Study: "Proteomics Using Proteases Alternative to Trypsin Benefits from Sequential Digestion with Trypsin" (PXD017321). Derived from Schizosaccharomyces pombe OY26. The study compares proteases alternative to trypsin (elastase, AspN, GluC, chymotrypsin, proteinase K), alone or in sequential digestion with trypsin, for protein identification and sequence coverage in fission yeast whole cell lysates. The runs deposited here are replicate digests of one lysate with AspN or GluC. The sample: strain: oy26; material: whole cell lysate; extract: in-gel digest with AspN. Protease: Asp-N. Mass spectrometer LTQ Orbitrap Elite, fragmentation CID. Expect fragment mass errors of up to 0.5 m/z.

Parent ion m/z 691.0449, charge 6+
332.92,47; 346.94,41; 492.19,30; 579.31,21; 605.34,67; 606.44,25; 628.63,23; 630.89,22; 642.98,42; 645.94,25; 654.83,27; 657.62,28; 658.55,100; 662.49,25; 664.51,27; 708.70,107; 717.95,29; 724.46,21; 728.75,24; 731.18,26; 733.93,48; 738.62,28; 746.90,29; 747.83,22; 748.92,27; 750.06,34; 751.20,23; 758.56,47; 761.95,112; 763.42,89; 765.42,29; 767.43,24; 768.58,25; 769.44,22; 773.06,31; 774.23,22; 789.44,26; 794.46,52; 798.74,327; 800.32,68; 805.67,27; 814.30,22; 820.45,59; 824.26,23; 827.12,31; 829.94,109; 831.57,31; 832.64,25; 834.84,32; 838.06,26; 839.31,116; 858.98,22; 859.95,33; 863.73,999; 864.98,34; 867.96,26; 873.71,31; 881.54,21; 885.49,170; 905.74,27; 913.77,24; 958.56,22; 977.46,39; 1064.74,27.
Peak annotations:
492.19: b4
605.34: b5
606.44: b5 isotope
763.42: y14++
789.44: b7
829.94: y22+++
Peptide: DRGYISPYFITDVKSQKVEFENPLILLSEKKVSAVQ (confidence 0.90)
Mods: none | Monoisotopic mass: 4140.2147 Da | Matched intensity: 9% | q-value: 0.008 | From protein: Heat shock protein 60, mitochondrial (hsp60, Q09864) | Protein's organism: Schizosaccharomyces pombe | Residues whose order the peaks leave open: D1-Y4, S6-P7, Y8-K14, S15-N22, P23-Q36